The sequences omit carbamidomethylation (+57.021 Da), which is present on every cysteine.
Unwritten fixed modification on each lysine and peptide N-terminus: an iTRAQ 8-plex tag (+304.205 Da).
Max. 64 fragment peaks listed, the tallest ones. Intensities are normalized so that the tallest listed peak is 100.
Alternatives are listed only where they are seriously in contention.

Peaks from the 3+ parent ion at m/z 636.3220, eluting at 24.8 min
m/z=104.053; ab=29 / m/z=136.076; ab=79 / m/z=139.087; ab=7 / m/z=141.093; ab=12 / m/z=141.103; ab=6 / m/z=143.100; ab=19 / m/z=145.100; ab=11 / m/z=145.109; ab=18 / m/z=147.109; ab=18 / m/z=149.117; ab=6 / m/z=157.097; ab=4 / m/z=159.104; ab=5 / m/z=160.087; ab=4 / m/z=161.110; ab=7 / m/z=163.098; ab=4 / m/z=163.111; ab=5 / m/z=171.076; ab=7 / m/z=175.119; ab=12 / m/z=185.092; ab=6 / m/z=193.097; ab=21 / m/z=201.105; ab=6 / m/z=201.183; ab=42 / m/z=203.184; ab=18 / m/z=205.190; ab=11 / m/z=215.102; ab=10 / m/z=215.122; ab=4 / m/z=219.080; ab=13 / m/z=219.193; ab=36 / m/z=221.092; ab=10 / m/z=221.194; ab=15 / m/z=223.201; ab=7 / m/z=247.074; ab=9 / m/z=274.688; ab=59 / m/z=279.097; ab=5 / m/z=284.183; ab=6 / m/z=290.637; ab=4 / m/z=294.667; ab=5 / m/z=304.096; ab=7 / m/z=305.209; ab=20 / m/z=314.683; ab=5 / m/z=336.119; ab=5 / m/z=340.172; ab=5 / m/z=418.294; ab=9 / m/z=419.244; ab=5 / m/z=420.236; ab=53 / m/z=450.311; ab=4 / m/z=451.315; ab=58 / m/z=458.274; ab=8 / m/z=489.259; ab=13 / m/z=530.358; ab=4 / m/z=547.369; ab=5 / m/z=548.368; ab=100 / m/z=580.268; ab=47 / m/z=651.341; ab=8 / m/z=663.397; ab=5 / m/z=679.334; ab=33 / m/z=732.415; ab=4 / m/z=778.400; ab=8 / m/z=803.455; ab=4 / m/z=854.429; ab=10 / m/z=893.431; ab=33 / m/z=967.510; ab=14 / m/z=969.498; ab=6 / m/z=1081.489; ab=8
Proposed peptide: N(deam)CVVDMGYDPK
Estimated probability: 0.99
Mods: deamidation on N1; Calculated monoisotopic mass: 1905.9426 Da; Mass error: +0.8 ppm; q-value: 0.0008; Protein: Water-soluble carotenoid protein (MAE_18910, B0JWN3); Position in protein: 156-166; Protein's organism: Microcystis aeruginosa; Stretches of unproven order: M6-G7
Annotated peaks: y2+ = 548.368, immonium Y = 136.076, y2++ = 274.688, y1+ = 451.315, b1+ = 420.236, b2+ = 580.268, b5+ = 893.431, b3+ = 679.334, immonium M = 104.053, internal GY-CO = 193.097, tag ion = 305.209, internal DM-CO = 219.080, internal VD = 215.102, internal GY = 221.092, internal DM = 247.074, b7+ = 1081.489, b4+ = 778.400, a3+ = 651.341, internal DMG = 304.096, internal GYD = 336.119, internal YD = 279.097, y3+ = 663.397, y2-H2O+ = 530.358

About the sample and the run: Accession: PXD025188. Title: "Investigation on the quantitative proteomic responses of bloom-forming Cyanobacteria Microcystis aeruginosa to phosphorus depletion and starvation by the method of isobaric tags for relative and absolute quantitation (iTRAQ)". In terms of species, the sample is from Microcystis aeruginosa. Conditions of this sample: strain: FACHB-905; material: cells; medium: BG-11 with varied phosphorus; time: 7 days; mixed conditions: phosphorus 5.4 mg/L (2 replicates), 0.054 mg/L (3 replicates), 0 mg/L (3 replicates); fraction: SCX fraction 5. Proteolysis: trypsin. Instrument = Q Exactive HF; fragmentation = HCD.